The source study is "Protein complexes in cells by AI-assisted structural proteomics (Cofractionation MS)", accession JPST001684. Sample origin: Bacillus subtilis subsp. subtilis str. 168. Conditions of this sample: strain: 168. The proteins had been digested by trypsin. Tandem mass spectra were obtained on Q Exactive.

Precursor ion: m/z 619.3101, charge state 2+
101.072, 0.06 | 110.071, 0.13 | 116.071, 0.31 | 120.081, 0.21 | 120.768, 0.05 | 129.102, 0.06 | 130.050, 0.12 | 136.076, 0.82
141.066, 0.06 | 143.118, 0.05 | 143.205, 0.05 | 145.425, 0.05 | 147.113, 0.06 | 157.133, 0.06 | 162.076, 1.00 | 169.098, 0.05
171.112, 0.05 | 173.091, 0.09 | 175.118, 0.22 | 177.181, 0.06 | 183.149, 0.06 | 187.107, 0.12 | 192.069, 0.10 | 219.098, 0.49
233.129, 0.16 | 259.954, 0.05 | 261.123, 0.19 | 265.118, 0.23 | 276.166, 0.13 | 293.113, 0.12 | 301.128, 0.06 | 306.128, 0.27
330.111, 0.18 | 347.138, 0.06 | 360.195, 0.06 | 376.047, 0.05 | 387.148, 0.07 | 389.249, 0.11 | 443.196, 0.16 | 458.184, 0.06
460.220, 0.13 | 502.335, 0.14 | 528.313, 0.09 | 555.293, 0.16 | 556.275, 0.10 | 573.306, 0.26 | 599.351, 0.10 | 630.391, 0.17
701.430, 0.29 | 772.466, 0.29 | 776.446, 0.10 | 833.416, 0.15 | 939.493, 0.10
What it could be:
1. QM(+15.99)ALLPYVSGE(+14.02) - 90%
PTMs: oxidation on M2 and methylation on E11
Calculated monoisotopic mass: 1236.6060 Da
Precursor mass error: -0.3 ppm
Intensity explained: 52%
Bonds covered: 7 of 10
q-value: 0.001
Residues whose order the peaks leave open: Q1-A3, P6-Y7
Explained peaks:
101.072, 0.06 <a1> | 110.071, 0.13 <none> | 116.071, 0.31 <none> | 120.081, 0.21 <none> | 120.768, 0.05 <none> | 129.102, 0.06 <none> | 130.050, 0.12 <none> | 136.076, 0.82 <Imm-Y>
141.066, 0.06 <none> | 143.118, 0.05 <none> | 143.205, 0.05 <none> | 145.425, 0.05 <none> | 147.113, 0.06 <none> | 157.133, 0.06 <none> | 162.076, 1.00 <y1> | 169.098, 0.05 <int. VS-H2O>
171.112, 0.05 <none> | 173.091, 0.09 <none> | 175.118, 0.22 <none> | 177.181, 0.06 <none> | 183.149, 0.06 <none> | 187.107, 0.12 <int. VS> | 192.069, 0.10 <none> | 219.098, 0.49 <y2>
233.129, 0.16 <int. PY-CO> | 259.954, 0.05 <none> | 261.123, 0.19 <int. PY> | 265.118, 0.23 <none> | 276.166, 0.13 <none> | 293.113, 0.12 <none> | 301.128, 0.06 <none> | 306.128, 0.27 <y3>
330.111, 0.18 <b3-NH3> | 347.138, 0.06 <b3> | 360.195, 0.06 <none> | 376.047, 0.05 <none> | 387.148, 0.07 <none> | 389.249, 0.11 <none> | 443.196, 0.16 <b4-NH3> | 458.184, 0.06 <none>
460.220, 0.13 <b4> | 502.335, 0.14 <none> | 528.313, 0.09 <none> | 555.293, 0.16 <b5-H2O> | 556.275, 0.10 <b5-NH3> | 573.306, 0.26 <b5> | 599.351, 0.10 <none> | 630.391, 0.17 <none>
701.430, 0.29 <none> | 772.466, 0.29 <none> | 776.446, 0.10 <none> | 833.416, 0.15 <b7> | 939.493, 0.10 <none>